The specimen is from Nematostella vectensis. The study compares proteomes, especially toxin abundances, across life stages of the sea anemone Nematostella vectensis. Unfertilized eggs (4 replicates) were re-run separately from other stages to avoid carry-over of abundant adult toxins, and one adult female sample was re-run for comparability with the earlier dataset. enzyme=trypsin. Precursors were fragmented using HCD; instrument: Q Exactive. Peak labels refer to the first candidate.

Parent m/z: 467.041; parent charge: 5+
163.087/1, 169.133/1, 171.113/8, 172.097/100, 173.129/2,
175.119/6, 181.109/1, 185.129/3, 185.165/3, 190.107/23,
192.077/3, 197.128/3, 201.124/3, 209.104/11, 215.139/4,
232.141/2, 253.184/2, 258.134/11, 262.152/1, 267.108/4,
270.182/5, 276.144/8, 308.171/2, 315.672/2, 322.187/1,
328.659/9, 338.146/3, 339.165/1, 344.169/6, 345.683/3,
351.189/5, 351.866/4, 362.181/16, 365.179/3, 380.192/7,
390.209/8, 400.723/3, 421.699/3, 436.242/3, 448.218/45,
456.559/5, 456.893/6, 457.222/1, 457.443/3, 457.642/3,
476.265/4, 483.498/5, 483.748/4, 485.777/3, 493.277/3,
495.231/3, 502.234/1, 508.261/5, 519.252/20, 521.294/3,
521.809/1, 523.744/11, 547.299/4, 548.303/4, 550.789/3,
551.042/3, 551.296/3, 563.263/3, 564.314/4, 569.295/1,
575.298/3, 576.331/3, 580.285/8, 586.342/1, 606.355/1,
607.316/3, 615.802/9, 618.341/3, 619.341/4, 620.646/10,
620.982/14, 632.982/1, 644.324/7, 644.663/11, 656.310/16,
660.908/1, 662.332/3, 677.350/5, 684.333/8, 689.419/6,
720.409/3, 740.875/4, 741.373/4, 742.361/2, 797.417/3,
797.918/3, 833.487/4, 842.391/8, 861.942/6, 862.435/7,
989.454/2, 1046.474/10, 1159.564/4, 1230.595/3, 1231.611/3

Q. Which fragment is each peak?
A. 175.119 -> y1 +R; 262.152 -> y2 +S; 390.209 -> y3 +Q; 519.252 -> y4 +E; 656.310 -> y5 +H; 328.659 -> y5(2+); 842.391 -> y6 +W; 421.699 -> y6(2+); 989.454 -> y7 +F; 495.231 -> y7(2+); 1046.474 -> y8 +G; 523.744 -> y8(2+); 1159.564 -> y9 +L; 580.285 -> y9(2+); 1230.595 -> y10 +A; 615.802 -> y10(2+); 684.333 -> y11(2+) +H; 456.559 -> y11(3+); 740.875 -> y12(2+) +L; 797.417 -> y13(2+) +I; 861.942 -> y14(2+) +E; 620.646 -> y15(3+) +H; 644.324 -> y16(3+) +A; 677.350 -> y17(3+) +V; 551.296 -> b10(2+); 270.182 -> internal-GIV; 308.171 -> internal-VAH; 322.187 -> internal-LHA; 338.146 -> internal-AHE; 362.181 -> internal-HEI-H2O; 380.192 -> internal-HEI; 493.277 -> internal-HEIL; 456.893 -> y11(3+) M+1; 620.982 -> y15(3+) M+1; 644.663 -> y16(3+) M+1; 741.373 -> y12(2+) M+1; 797.918 -> y13(2+) M+1

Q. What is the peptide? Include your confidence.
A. MGIVAHEILHALGFWHEQSR (confidence 99%)

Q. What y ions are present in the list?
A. y1, y2, y3, y4, y5, y6, y7, y8, y9, y10, y11, y12, y13, y14, y15, y16 and y17.